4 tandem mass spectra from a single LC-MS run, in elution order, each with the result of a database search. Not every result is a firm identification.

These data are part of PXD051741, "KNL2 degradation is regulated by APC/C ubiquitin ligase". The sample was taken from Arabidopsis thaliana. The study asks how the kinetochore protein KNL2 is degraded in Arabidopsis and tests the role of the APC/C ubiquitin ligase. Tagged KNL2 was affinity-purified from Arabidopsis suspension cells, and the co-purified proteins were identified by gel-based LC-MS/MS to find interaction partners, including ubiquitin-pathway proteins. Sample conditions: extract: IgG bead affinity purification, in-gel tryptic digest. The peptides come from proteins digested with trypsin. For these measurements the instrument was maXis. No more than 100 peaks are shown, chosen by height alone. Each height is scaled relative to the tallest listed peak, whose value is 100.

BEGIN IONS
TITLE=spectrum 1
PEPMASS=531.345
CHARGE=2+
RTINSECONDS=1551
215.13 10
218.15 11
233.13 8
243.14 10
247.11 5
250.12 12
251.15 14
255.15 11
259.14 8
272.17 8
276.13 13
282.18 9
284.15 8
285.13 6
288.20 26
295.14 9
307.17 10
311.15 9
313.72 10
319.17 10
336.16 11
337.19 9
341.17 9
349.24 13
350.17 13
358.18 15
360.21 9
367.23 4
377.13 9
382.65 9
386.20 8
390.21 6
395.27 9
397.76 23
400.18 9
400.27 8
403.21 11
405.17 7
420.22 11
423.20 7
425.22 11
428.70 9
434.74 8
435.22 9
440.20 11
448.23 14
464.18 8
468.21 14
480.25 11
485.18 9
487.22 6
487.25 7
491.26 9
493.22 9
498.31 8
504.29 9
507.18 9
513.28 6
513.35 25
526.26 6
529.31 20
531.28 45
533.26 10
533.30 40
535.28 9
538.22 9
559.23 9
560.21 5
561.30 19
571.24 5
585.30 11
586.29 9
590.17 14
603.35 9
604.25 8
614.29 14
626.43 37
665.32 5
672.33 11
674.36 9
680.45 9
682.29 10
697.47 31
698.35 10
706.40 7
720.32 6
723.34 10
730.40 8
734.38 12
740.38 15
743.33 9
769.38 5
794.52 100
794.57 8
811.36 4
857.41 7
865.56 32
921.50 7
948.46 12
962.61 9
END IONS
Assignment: VPAPAILKPR 0.99
Formula: C50H88N14O11
Precursor neutral mass: 1060.675 Da
Residues whose order the peaks leave open: P9-R10
Labelled peaks:
255.15  y2-NH3+
272.17  y2+
282.18  internal-PAI
313.72  y5++
337.19  internal-PAPA
349.24  y6++
395.27  internal-PAIL
397.76  y7++
400.27  y3+
513.35  y4+
626.43  y5+
680.45  y6-NH3+
697.47  y6+
794.52  y7+
865.56  y8+
962.61  y9+

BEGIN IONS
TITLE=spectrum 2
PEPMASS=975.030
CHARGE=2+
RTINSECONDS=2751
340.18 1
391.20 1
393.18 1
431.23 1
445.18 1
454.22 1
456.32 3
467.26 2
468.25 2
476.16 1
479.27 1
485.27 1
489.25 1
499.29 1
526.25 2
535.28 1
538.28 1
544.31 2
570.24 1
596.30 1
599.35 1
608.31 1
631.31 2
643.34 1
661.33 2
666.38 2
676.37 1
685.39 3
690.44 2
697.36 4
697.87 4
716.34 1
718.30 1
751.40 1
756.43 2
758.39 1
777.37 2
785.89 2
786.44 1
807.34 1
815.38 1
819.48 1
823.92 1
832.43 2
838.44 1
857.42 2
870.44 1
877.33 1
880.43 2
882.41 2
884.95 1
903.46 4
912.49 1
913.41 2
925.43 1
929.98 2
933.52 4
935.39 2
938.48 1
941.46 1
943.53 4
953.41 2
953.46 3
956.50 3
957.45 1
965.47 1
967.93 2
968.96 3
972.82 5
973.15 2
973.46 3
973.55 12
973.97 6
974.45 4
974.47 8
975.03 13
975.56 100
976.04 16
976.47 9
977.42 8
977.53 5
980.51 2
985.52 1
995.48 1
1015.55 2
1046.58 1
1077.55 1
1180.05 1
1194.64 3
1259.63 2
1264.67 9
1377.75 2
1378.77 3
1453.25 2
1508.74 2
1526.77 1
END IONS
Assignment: VSSAGGLLAM[Oxidation]LNEPHPVLK 0.80
Precursor neutral mass: 1948.045 Da
Labelled peaks:
456.32  y4+
685.39  b8+
756.43  b9+
819.48  y7+
903.46  b10+
933.52  y8+
975.03  precursor++
1259.63  b13+
1264.67  y11+
1377.75  y12+

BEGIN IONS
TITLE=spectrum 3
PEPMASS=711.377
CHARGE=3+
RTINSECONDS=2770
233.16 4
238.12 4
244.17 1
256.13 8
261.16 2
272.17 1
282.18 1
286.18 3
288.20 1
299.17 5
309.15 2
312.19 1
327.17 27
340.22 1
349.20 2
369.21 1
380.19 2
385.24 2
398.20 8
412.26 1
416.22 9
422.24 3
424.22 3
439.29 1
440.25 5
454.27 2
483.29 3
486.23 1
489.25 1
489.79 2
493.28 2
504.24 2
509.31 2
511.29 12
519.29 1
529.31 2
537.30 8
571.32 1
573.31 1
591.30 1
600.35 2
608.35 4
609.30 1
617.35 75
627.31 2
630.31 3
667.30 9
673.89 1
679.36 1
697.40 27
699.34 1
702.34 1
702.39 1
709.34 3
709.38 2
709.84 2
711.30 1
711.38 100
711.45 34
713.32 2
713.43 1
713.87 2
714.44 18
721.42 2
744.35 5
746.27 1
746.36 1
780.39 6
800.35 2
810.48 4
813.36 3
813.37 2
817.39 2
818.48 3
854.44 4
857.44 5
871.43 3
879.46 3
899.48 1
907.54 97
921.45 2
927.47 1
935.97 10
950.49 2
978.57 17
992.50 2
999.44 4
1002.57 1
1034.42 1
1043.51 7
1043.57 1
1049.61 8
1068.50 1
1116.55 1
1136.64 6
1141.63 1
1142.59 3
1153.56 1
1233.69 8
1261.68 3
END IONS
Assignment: FLYGC[Carbamidomethyl]TKPTIAVLYQDNK with an M+1 precursor 0.90
Formula: C98H151N23O28S
Precursor neutral mass: 2131.109 Da (M+1 peak)
Residues whose order the peaks leave open: G4-K7, P8-T9, Q15-D16, N17-K18
Labelled peaks:
233.16  a2+
261.16  b2+
424.22  b3+
486.23  y4-H2O+
504.24  y4+
591.30  b10++
667.30  y5+
780.39  y6+
854.44  y15++
879.46  y7+
927.47  b16-NH3++
935.97  b16++
950.49  y8+
992.50  y17++
1068.50  b9+
1261.68  y11+

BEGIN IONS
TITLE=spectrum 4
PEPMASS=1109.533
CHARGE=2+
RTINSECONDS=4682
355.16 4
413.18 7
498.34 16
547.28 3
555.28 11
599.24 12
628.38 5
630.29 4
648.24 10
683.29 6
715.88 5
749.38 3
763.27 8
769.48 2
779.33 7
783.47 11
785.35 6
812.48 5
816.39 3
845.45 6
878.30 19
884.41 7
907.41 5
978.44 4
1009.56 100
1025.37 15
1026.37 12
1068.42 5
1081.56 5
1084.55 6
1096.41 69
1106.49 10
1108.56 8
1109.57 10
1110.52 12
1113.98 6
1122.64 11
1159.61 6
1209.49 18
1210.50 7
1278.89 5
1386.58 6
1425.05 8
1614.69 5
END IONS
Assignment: [Delta:H(2)C(2)]-VYDDEDDFALPEGVEPLLR 0.40
Precursor neutral mass: 2217.051 Da
Labelled peaks:
498.34  y4+
648.24  b5+
763.27  b6+
783.47  y7+
878.30  b7+
1009.56  y9+
1025.37  b8+
1026.37  b8+ isotope
1096.41  b9+
1122.64  y10+
1209.49  b10+
1210.50  b10+ isotope